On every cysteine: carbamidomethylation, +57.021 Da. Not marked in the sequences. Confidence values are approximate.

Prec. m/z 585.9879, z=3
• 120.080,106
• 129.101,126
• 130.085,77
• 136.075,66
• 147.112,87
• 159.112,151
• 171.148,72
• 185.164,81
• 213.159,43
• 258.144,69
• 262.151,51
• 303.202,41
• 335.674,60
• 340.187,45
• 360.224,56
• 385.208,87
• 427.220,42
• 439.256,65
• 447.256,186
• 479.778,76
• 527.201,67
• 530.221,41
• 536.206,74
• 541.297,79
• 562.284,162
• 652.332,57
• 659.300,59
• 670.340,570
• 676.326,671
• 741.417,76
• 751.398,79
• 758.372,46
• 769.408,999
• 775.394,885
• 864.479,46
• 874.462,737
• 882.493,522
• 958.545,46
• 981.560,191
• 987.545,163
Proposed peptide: KDSPLEVIVVNDSGGVK, very strong, 99%
Mods: none
Molecular formula: C76H130N20O27
Calculated mass: 1754.9414 Da
Precursor mass error: +0.3 ppm
Share of listed intensity explained: 89%
Bond coverage: 11 of 16
Stretches of unproven order: K1-L5, G15-V16
Peak identities:
* 147.11 = y1 +K
* 303.20 = y3 +GV
* 360.22 = y4 +G
* 447.26 = y5 +S
* 562.28 = y6 +D
* 676.33 = y7 +N
* 775.39 = y8 +V
* 874.46 = y9 +V
* 987.55 = y10 +I
* 541.30 = b5
* 670.34 = b6 +E
* 335.67 = b6++
* 769.41 = b7 +V
* 385.21 = b7++
* 882.49 = b8 +I
* 981.56 = b9 +V
* 129.10 = y1-H2O
* 130.09 = y1-NH3
* 659.30 = y7-NH3
* 758.37 = y8-NH3
* 262.15 = b5-H2O++
* 652.33 = b6-H2O
* 751.40 = b7-H2O
* 864.48 = b8-H2O
* 741.42 = a7
* 185.16 = internal VI-CO
* 213.16 = internal VI
* 340.19 = internal PLE
* 427.22 = internal SPLE
* 439.26 = internal PLEV

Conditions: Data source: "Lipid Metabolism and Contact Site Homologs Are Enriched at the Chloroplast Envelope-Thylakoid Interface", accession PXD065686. The sample is from Lathyrus oleraceus. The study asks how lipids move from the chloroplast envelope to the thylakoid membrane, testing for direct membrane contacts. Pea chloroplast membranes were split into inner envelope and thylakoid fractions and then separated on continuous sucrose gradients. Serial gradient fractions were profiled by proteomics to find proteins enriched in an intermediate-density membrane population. The digesting enzyme was trypsin. Recorded on Orbitrap Eclipse.